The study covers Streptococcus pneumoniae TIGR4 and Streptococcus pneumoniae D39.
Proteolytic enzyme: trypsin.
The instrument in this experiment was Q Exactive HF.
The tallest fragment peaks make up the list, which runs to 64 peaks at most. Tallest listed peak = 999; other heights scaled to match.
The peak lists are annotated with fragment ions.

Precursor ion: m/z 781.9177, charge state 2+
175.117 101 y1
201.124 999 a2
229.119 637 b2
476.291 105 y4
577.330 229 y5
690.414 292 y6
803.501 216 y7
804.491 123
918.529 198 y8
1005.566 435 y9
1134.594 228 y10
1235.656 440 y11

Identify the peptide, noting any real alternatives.
DLVTESDILTTLSR, 99%

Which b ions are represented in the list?
b2.